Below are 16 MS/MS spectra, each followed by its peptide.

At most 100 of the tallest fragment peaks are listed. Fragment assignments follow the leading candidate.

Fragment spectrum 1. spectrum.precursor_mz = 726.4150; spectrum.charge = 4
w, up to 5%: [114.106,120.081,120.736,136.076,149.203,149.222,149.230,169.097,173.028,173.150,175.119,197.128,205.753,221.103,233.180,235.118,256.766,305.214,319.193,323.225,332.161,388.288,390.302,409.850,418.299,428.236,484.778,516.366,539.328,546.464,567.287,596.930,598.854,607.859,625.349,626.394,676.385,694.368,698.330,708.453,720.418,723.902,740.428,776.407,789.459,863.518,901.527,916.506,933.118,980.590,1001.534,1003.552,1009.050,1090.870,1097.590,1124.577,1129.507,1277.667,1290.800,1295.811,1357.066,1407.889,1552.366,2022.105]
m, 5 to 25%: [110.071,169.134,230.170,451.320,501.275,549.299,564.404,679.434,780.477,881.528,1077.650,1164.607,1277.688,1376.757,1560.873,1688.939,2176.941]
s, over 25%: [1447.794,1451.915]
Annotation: 451.320: y(1), 564.404: y(2), 679.434: y(3), 780.477: y(4), 881.528: y(5), 980.590: y(6), 1077.650: y(7), 539.328: y(7)(2+), 607.859: y(8)(2+), 1001.534: b(3), 501.275: b(3)(2+), 1164.607: b(4), 1277.688: b(5), 1376.757: b(6), 1447.794: b(7), 1560.873: b(8), 1688.939: b(9), 2022.105: b(12), 863.518: y(5)-H2O, 598.854: y(8)-H2O(2+), 169.134: int. PV-CO, 197.128: int. PV, 235.118: int. HP, 110.071: Imm-H, 136.076: Imm-Y, 305.214: tag ion
Proposed peptide: [+304.2071]-C[+45.9877]K[+304.2071]DYIVALQHPVTTDIK[+304.2071]
Confidence: fairly high
Protein: Bifunctional UDP-N-acetylglucosamine 2-epimerase/N-acetylmannosamine kinase (Gne, Q91WG8) | Species: Mus musculus | Precursor neutral mass: 2901.631 Da

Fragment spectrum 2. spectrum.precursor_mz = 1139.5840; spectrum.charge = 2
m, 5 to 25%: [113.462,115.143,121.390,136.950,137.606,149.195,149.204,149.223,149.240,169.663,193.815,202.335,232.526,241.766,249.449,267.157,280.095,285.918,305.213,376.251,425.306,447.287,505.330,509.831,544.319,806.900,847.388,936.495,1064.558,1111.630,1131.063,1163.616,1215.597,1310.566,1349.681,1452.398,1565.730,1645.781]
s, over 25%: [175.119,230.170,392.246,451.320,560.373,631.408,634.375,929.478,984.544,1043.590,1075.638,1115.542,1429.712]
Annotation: 175.119: y(1), 544.319: y(5), 929.478: y(8), 1115.542: y(10), 1429.712: y(13), 392.246: b(1), 505.330: b(2), 634.375: b(3), 936.495: b(6), 1064.558: b(7), 1163.616: b(8), 1349.681: b(10), 1131.063: precursor-NH3(2+), 305.213: tag ion
Proposed peptide: [TMTpro]-SLESQSQVADQQEANALR
Confidence: high
Precursor error: +0.6 ppm | Protein: Protein mono-ADP-ribosyltransferase PARP10 (Parp10, Q8CIE4) | Species: Mus musculus | Precursor neutral mass: 2277.153 Da | Order not fixed by the main ion series: S4-Q5, A9-D10, Q11-E13, A14-L17

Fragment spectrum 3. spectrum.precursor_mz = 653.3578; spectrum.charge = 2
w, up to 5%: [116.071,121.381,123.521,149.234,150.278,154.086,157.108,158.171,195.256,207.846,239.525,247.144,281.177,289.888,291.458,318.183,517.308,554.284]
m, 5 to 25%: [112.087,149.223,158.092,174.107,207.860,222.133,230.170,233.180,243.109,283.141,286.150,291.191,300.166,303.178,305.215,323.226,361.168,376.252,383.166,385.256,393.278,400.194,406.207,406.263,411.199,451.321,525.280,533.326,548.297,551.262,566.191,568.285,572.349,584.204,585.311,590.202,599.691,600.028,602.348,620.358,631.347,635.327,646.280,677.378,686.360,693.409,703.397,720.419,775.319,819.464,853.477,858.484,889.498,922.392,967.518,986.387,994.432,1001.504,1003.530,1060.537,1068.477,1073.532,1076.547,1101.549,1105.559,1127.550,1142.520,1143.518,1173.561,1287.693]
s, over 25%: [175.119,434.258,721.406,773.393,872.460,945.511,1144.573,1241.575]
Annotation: 175.119: y(1), 303.178: y(2), 585.311: y(5), 686.360: y(6), 773.393: y(7), 872.460: y(8), 434.258: b(1), 533.326: b(2), 620.358: b(3), 721.406: b(4), 889.498: b(6), 157.108: y(1)-H2O, 158.092: y(1)-NH3, 286.150: y(2)-NH3, 400.194: y(3)-NH3, 568.285: y(5)-NH3, 602.348: b(3)-H2O, 703.397: b(4)-H2O, 406.263: a(1), 693.409: a(4), 283.141: int. PAN, 411.199: int. PANQ, 112.087: Imm-R-NH3, 305.215: tag ion
Proposed peptide: [TMTpro]-EVSTPANQR
Confidence: high
Precursor error: +0.1 ppm | Protein: Collagen alpha-1(XII) chain (Col12a1, Q60847) | Species: Mus musculus | Precursor neutral mass: 1304.701 Da | Order not fixed by the main ion series: P5-A6

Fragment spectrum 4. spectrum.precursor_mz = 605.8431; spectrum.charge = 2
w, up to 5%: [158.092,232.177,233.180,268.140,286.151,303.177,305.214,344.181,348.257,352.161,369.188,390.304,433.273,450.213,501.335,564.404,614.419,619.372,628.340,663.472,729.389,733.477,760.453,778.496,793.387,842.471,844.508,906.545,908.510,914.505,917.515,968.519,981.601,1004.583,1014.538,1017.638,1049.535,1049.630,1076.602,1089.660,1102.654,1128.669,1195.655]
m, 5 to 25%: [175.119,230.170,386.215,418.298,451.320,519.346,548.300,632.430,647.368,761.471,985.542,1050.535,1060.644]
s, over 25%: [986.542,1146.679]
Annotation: 175.119: y(1), 303.177: y(2), 450.213: y(3), 793.387: y(6), 418.298: b(1), 519.346: b(2), 632.430: b(3), 761.471: b(4), 908.510: b(5), 158.092: y(1)-NH3, 286.151: y(2)-NH3, 386.215: y(3)-CH4SO, 628.340: y(5)-CH4SO, 729.389: y(6)-CH4SO, 501.335: b(2)-H2O, 614.419: b(3)-H2O, 844.508: b(5)-CH4SO, 390.304: a(1), 733.477: a(4), 305.214: tag ion
Proposed peptide: [TMTpro]-LTLEM[Oxidation]QR
Confidence: high
Precursor error: +0.4 ppm | Protein: Proline dehydrogenase 1, mitochondrial (Prodh, Q9WU79) | Species: Mus musculus | Precursor neutral mass: 1209.672 Da | Order not fixed by the main ion series: none

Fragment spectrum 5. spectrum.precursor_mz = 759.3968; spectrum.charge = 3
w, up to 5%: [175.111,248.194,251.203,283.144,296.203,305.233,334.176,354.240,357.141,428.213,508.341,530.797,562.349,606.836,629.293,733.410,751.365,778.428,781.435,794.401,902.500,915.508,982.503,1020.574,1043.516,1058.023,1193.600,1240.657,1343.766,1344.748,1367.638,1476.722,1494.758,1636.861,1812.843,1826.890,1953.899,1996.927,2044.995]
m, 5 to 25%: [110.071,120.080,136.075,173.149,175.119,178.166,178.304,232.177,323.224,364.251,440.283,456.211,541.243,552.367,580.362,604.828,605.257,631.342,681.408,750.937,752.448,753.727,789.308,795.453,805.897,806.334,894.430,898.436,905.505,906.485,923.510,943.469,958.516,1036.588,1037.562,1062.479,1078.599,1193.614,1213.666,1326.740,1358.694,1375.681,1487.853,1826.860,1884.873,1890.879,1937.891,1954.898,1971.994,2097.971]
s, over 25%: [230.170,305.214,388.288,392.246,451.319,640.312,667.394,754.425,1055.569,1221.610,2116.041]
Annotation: 451.319: y(1), 580.362: y(2), 667.394: y(3), 754.425: y(4), 958.516: y(6), 1055.569: y(7), 1636.861: y(9), 392.246: b(1), 541.243: b(2), 640.312: b(3), 789.308: b(4), 1221.610: b(5), 1375.681: b(7), 562.349: y(2)-H2O, 1037.562: y(7)-H2O, 364.251: a(1), 1193.614: a(5), 753.727: precursor-NH3(3+), 605.257: int. PGFSSE, 778.428: int. VC[+45.9877]K[+304.2071]P, 120.080: Imm-F, 305.214: tag ion
Proposed peptide: [+304.2071]-SC[+45.9877]VC[+45.9877]K[+304.2071]PGFSSEK[+304.2071]
Confidence: fairly high
Protein: Adhesion G protein-coupled receptor E5 (Adgre5, Q9Z0M6) | Species: Mus musculus | Precursor neutral mass: 2275.169 Da

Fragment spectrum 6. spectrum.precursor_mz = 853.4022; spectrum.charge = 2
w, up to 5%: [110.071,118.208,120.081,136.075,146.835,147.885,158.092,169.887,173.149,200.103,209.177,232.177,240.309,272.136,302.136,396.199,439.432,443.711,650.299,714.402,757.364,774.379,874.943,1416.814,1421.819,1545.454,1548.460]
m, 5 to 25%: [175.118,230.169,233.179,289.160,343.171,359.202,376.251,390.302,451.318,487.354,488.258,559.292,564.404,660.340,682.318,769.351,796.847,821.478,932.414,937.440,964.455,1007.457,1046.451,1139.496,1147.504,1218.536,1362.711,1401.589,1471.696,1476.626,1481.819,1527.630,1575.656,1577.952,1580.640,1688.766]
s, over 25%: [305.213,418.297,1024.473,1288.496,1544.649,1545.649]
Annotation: 175.118: y(1), 289.160: y(3), 488.258: y(5), 559.292: y(6), 660.340: y(7), 774.379: y(8), 937.440: y(9), 1024.473: y(10), 1139.496: y(11), 1288.496: y(12), 418.297: b(1), 682.318: b(3), 769.351: b(4), 932.414: b(5), 1046.451: b(6), 1147.504: b(7), 1218.536: b(8), 158.092: y(1)-NH3, 272.136: y(3)-NH3, 343.171: y(4)-NH3, 757.364: y(8)-NH3, 1007.457: y(10)-NH3, 390.302: a(1), 200.103: int. AQ, 136.075: Imm-Y, 305.213: tag ion
Proposed peptide: [+304.2071]-LC[+45.9877]DSYNTAQAGGR
Confidence: fairly high
Protein: RING finger and CHY zinc finger domain-containing protein 1 (Rchy1, Q9CR50) | Species: Mus musculus | Precursor neutral mass: 1704.790 Da

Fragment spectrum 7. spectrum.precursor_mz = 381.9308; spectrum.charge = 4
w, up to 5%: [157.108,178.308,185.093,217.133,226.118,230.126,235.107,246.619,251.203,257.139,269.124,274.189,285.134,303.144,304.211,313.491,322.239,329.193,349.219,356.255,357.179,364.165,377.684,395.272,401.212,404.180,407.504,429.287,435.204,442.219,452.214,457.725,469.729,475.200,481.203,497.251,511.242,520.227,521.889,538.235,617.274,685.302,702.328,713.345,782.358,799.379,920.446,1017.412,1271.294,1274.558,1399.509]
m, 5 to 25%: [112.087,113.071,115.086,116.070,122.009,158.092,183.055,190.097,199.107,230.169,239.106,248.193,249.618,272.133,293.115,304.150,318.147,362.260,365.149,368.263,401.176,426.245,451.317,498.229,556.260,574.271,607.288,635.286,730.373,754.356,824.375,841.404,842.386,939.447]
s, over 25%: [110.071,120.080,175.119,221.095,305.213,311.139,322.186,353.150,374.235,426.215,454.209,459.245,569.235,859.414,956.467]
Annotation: 175.119: y(1), 322.186: y(2), 459.245: y(3), 230.126: y(3)(2+), 574.271: y(4), 730.373: y(5), 859.414: y(6), 956.467: y(7), 454.209: b(1), 569.235: b(2), 157.108: y(1)-H2O, 158.092: y(1)-NH3, 442.219: y(3)-NH3, 556.260: y(4)-H2O, 713.345: y(5)-NH3, 357.179: y(5)-NH3(2+), 841.404: y(6)-H2O, 842.386: y(6)-NH3, 939.447: y(7)-NH3, 469.729: y(7)-H2O(2+), 426.215: a(1), 257.139: int. HF-CO, 272.133: int. RD, 285.134: int. HF, 401.176: int. ERD, 498.229: int. DPER, 538.235: int. ERDH, 635.286: int. PERDH, 782.358: int. PERDHF, 110.071: Imm-H, 112.087: Imm-R-NH3, 120.080: Imm-F, 305.213: tag ion
Proposed peptide: [+304.2071]-C[+45.9877]DPERDHFR
Confidence: fairly high
Protein: Protein unc-45 homolog B (Unc45b, Q8CGY6) | Species: Mus musculus | Precursor neutral mass: 1523.694 Da

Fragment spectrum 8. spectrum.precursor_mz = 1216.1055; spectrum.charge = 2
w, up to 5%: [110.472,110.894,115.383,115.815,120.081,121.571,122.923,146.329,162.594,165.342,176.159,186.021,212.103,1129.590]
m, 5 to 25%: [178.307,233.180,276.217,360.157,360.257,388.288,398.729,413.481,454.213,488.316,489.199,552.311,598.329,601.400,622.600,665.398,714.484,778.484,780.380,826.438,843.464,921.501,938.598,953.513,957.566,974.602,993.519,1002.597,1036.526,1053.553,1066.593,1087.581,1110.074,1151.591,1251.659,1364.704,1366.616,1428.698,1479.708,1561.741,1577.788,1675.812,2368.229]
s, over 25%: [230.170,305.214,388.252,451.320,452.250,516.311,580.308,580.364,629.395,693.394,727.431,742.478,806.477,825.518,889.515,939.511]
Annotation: 451.320: y(1), 580.364: y(2), 727.431: y(3), 939.511: y(5), 1053.553: y(6), 452.250: b(1), 580.308: b(2), 693.394: b(3), 806.477: b(4), 953.513: b(5), 1066.593: b(6), 921.501: y(5)-H2O, 1036.526: y(6)-NH3, 1561.741: y(10)-CH4SO, 516.311: b(2)-CH4SO, 629.395: b(3)-CH4SO, 742.478: b(4)-CH4SO, 889.515: b(5)-CH4SO, 1002.597: b(6)-CH4SO, 1151.591: b(7)-CH4SO, 1428.698: b(9)-CH4SO, 552.311: a(2), 665.398: a(3), 778.484: a(4), 212.103: int. NP, 360.157: int. PDF, 489.199: int. PDFE, 120.081: Imm-F, 305.214: tag ion
Proposed peptide: [+304.2071]-M[+15.9949]QLIM[+15.9949]LC[+45.9877]YNPDFEK[+304.2071]
Confidence: fairly high
Protein: Glutathione S-transferase Mu 1 (Gstm1, P10649) | Species: Mus musculus | Precursor neutral mass: 2430.196 Da

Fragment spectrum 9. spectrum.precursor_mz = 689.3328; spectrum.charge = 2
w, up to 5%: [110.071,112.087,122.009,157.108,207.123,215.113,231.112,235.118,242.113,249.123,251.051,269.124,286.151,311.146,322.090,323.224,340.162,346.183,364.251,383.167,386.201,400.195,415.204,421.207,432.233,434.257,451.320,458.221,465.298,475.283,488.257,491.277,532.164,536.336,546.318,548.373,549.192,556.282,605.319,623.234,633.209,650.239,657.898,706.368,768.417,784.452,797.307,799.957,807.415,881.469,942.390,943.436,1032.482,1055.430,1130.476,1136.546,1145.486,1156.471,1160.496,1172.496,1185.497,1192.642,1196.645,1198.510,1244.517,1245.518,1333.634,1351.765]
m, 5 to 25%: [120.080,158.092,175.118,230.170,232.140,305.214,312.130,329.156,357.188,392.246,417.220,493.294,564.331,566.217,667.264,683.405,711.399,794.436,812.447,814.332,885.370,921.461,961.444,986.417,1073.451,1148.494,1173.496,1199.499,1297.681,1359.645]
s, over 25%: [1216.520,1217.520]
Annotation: 175.118: y(1), 232.140: y(2), 346.183: y(3), 417.220: y(4), 566.217: y(5), 667.264: y(6), 814.332: y(7), 885.370: y(8), 986.417: y(9), 392.246: b(1), 493.294: b(2), 564.331: b(3), 711.399: b(4), 812.447: b(5), 961.444: b(6), 1032.482: b(7), 157.108: y(1)-H2O, 158.092: y(1)-NH3, 215.113: y(2)-NH3, 329.156: y(3)-NH3, 400.195: y(4)-NH3, 549.192: y(5)-NH3, 650.239: y(6)-NH3, 797.307: y(7)-NH3, 475.283: b(2)-H2O, 546.318: b(3)-H2O, 794.436: b(5)-H2O, 943.436: b(6)-H2O, 364.251: a(1), 465.298: a(2), 536.336: a(3), 683.405: a(4), 784.452: a(5), 322.090: int. TC[+45.9877]A, 421.207: int. TAFT, 112.087: Imm-R-NH3, 120.080: Imm-F, 305.214: tag ion
Proposed peptide: [+304.2071]-STAFTC[+45.9877]ANGR
Confidence: fairly high
Protein: Low-density lipoprotein receptor-related protein 2 (Lrp2, A2ARV4) | Species: Mus musculus | Precursor neutral mass: 1376.651 Da

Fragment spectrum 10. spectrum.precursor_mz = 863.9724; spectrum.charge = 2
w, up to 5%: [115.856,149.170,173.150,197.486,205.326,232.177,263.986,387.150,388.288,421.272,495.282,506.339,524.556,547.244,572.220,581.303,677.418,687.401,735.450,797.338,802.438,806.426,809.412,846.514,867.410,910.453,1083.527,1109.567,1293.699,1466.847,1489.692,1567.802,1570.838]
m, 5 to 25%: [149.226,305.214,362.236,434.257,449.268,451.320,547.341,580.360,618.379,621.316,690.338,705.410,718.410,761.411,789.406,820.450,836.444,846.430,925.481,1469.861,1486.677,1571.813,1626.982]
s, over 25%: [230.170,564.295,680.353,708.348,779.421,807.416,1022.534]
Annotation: 451.320: y(1), 580.360: y(2), 925.481: y(5), 1022.534: y(6), 1109.567: y(7), 1293.699: y(9), 434.257: b(1), 547.341: b(2), 618.379: b(3), 705.410: b(4), 687.401: b(4)-H2O, 677.418: a(4), 305.214: tag ion
Proposed peptide: [+304.2071]-EIASPPC[+45.9877]VEK[+304.2071]
Confidence: fairly high
Protein: Microtubule-associated protein (Map4, A0A0G2JFH2) | Species: Mus musculus | Precursor neutral mass: 1725.930 Da

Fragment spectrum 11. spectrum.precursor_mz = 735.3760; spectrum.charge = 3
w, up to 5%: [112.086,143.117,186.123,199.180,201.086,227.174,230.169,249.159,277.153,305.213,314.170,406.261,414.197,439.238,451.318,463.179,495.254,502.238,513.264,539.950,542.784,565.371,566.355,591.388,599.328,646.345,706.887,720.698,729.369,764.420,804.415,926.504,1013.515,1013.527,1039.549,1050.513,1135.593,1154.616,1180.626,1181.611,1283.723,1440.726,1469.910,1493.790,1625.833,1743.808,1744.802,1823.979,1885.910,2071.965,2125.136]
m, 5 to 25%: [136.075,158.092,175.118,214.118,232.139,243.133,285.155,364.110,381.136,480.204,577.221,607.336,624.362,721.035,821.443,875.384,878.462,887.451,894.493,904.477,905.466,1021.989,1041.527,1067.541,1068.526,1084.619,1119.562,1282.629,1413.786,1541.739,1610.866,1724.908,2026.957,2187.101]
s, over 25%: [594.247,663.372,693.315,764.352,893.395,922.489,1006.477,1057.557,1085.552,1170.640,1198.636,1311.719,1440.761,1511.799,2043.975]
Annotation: 175.118: y(1), 232.139: y(2), 381.136: y(3), 480.204: y(4), 594.247: y(5), 693.315: y(6), 764.352: y(7), 893.395: y(8), 1006.477: y(9), 1119.562: y(10), 1282.629: y(11), 1541.739: y(14), 1743.808: y(16), 663.372: b(3), 764.420: b(4), 821.443: b(5), 922.489: b(6), 1085.552: b(7), 1198.636: b(8), 1311.719: b(9), 1440.761: b(10), 1511.799: b(11), 1610.866: b(12), 1724.908: b(13), 1823.979: b(14), 158.092: y(1)-NH3, 364.110: y(3)-NH3, 463.179: y(4)-NH3, 577.221: y(5)-NH3, 875.384: y(8)-H2O, 646.345: b(3)-NH3, 804.415: b(5)-NH3, 904.477: b(6)-H2O, 905.466: b(6)-NH3, 1067.541: b(7)-H2O, 1068.526: b(7)-NH3, 1180.626: b(8)-H2O, 1181.611: b(8)-NH3, 1493.790: b(11)-H2O, 894.493: a(6), 1057.557: a(7), 1170.640: a(8), 1283.723: a(9), 729.369: precursor-H2O(3+), 186.123: int. VN-CO, 199.180: int. II-CO, 201.086: int. EA, 214.118: int. VN, 227.174: int. II, 243.133: int. IE, 249.159: int. YI-CO, 277.153: int. YI, 285.155: int. AVN, 314.170: int. IEA, 414.197: int. EAVN, 112.086: Imm-R-NH3, 136.075: Imm-Y, 305.213: tag ion
Proposed peptide: [+304.2071]-RSDTGTYIIEAVNVC[+45.9877]GR
Confidence: fairly high
Protein: Titin (Ttn, A2ASS6) | Species: Mus musculus | Precursor neutral mass: 2203.106 Da

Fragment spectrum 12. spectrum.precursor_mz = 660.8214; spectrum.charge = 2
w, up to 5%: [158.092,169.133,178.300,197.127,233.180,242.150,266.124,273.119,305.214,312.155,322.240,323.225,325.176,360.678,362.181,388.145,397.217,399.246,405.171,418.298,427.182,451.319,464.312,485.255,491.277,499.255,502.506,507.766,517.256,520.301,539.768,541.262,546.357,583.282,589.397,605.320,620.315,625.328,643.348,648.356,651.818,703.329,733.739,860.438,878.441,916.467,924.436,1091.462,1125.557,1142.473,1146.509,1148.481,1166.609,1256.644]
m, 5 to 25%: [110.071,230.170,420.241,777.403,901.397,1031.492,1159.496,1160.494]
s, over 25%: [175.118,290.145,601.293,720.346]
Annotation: 175.118: y(1), 290.145: y(2), 405.171: y(3), 601.293: y(5), 901.397: y(8), 420.241: b(1), 491.277: b(2), 605.320: b(3), 720.346: b(4), 916.467: b(6), 1031.492: b(7), 158.092: y(1)-NH3, 273.119: y(2)-NH3, 388.145: y(3)-NH3, 583.282: y(5)-H2O, 651.818: precursor-H2O(2+), 169.133: int. PV-CO, 197.127: int. PV, 312.155: int. DPV, 427.182: int. DPVD, 305.214: tag ion
Proposed peptide: [TMTpro]-DANDPVDDR
Confidence: high
Precursor error: +0.3 ppm | Protein: Pre-mRNA-processing factor 6 (Prpf6, Q91YR7) | Species: Mus musculus | Precursor neutral mass: 1319.628 Da | Order not fixed by the main ion series: P5-V6

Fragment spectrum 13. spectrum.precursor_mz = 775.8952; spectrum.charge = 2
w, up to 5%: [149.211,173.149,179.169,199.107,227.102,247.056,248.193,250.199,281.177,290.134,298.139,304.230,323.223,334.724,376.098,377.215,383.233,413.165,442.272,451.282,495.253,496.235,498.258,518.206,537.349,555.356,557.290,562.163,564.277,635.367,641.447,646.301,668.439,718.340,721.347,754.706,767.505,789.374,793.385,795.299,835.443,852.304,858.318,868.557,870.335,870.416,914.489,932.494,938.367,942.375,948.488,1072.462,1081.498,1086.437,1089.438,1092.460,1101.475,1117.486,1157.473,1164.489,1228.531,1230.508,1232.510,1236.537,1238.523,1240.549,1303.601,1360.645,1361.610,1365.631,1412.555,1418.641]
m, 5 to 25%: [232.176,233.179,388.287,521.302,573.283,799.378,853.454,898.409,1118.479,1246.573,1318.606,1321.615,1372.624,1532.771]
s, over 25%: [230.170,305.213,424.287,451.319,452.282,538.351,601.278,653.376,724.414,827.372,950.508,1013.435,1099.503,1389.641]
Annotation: 451.319: y(1), 538.351: y(2), 653.376: y(3), 724.414: y(4), 853.454: y(5), 950.508: y(6), 1099.503: y(7), 452.282: b(1), 601.278: b(2), 827.372: b(4), 898.409: b(5), 1013.435: b(6), 635.367: y(3)-H2O, 835.443: y(5)-H2O, 932.494: y(6)-H2O, 1081.498: y(7)-H2O, 424.287: a(1), 573.283: a(2), 799.378: a(4), 870.416: a(5), 199.107: int. PE-CO, 227.102: int. PE, 247.056: int. C[+45.9877]P, 298.139: int. PEA, 376.098: int. C[+45.9877]PE, 413.165: int. PEAD, 305.213: tag ion
Proposed peptide: [+304.2071]-FC[+45.9877]PEADSK[+304.2071]
Confidence: fairly high
Protein: Golgi apparatus protein 1 (Glg1, Q61543) | Species: Mus musculus | Precursor neutral mass: 1549.776 Da

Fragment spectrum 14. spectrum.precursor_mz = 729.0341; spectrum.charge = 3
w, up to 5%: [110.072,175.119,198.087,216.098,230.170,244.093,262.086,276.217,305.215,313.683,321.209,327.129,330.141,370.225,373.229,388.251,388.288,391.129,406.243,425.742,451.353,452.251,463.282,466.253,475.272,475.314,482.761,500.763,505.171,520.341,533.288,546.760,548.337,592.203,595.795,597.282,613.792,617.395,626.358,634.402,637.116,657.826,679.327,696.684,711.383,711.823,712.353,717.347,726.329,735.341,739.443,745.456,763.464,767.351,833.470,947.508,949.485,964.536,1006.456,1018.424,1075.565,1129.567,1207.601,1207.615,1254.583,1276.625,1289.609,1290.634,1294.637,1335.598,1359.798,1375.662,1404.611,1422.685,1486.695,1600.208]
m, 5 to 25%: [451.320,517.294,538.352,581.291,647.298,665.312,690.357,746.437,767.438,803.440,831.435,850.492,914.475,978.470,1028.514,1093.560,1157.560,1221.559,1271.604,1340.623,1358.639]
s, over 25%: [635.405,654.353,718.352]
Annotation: 451.320: y(1), 538.352: y(2), 635.405: y(3), 763.464: y(4), 850.492: y(5), 964.536: y(6), 1207.615: y(8), 452.251: b(1), 581.291: b(2), 718.352: b(3), 831.435: b(4), 978.470: b(5), 546.760: b(6)(2+), 1221.559: b(7), 1335.598: b(8), 711.823: b(9)(2+), 520.341: y(2)-H2O, 617.395: y(3)-H2O, 745.456: y(4)-H2O, 746.437: y(4)-NH3, 373.229: y(4)-H2O(2+), 833.470: y(5)-NH3, 947.508: y(6)-NH3, 1075.565: y(7)-H2O, 517.294: b(2)-CH4SO, 654.353: b(3)-CH4SO, 767.438: b(4)-CH4SO, 914.475: b(5)-CH4SO, 1028.514: b(6)-CH4SO, 1157.560: b(7)-CH4SO, 1271.604: b(8)-CH4SO, 1358.639: b(9)-CH4SO, 1404.611: b(9)-H2O, 1486.695: b(10)-CH4SO, 690.357: a(3), 803.440: a(4), 198.087: int. SQ-H2O, 216.098: int. SQ, 244.093: int. NE, 262.086: int. M[Oxidation]N, 330.141: int. NSQ, 391.129: int. M[Oxidation]NE, 505.171: int. M[Oxidation]NEN, 110.072: Imm-H, 305.215: tag ion
Proposed peptide: [TMTpro]-M[Oxidation]EHIM[Oxidation]NENSQPSK[TMTpro]
Confidence: high
Precursor error: +0.2 ppm | Protein: Small integral membrane protein 24 (Smim24, Q0VG18) | Species: Mus musculus | Precursor neutral mass: 2184.080 Da | Order not fixed by the main ion series: none

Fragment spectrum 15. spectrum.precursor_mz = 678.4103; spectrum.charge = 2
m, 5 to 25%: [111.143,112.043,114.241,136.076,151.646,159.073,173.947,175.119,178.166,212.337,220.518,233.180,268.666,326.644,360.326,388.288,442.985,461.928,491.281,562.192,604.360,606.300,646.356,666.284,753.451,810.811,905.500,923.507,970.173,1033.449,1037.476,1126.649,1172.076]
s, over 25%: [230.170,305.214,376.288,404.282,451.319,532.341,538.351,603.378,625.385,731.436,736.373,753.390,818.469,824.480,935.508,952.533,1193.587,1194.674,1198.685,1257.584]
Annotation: 451.319: y(1), 538.351: y(2), 625.385: y(3), 824.480: y(5), 952.533: y(6), 404.282: b(1), 532.341: b(2), 603.378: b(3), 731.436: b(4), 818.469: b(5), 905.500: b(6), 935.508: y(6)-NH3, 376.288: a(1), 305.214: tag ion
Proposed peptide: [TMTpro]-VQAQSSK[TMTpro]
Confidence: high
Precursor error: -0.4 ppm | Protein: AarF domain-containing protein kinase 1 (Adck1, Q9D0L4) | Species: Mus musculus | Precursor neutral mass: 1354.806 Da | Order not fixed by the main ion series: none

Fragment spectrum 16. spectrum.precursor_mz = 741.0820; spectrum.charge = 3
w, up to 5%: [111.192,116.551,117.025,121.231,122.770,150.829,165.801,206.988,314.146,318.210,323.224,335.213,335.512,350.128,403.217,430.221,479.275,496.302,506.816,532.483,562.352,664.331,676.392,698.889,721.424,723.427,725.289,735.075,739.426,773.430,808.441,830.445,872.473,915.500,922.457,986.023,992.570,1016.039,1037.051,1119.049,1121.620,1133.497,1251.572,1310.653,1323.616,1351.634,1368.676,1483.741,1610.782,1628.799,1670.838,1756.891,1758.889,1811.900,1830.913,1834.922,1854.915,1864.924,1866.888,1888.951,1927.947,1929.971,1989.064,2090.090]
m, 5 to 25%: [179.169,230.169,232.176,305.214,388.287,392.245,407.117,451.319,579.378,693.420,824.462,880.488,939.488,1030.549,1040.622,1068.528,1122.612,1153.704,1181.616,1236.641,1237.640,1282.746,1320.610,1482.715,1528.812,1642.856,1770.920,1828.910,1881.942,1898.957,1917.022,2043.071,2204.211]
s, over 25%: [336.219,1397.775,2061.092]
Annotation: 451.319: y(1), 579.378: y(2), 693.420: y(3), 824.462: y(4), 939.488: y(5), 1068.528: y(6), 1181.616: y(7), 1310.653: y(8), 915.500: y(10)(2+), 392.245: b(1), 479.275: b(2), 1040.622: b(4), 1153.704: b(5), 1282.746: b(6), 1397.775: b(7), 1528.812: b(8), 1642.856: b(9), 1770.920: b(10), 562.352: y(2)-NH3, 676.392: y(3)-NH3, 922.457: y(5)-NH3, 735.075: precursor-H2O(3+), 305.214: tag ion
Proposed peptide: [TMTpro]-SSK[TMTpro]ELEDMNQK[TMTpro]
Confidence: high
Precursor error: +0.0 ppm | Protein: Troponin I, fast skeletal muscle (Tnni2, P13412) | Species: Mus musculus | Precursor neutral mass: 2220.224 Da | Order not fixed by the main ion series: none

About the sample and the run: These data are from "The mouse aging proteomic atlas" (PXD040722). The biological source of the sample is Mus musculus. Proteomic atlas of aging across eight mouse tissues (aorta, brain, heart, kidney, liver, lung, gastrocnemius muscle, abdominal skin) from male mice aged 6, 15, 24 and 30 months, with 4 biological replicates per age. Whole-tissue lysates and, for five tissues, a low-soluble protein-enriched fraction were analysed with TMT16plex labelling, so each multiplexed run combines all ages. The peptides come from proteins digested with trypsin. Recorded on Orbitrap Fusion Lumos.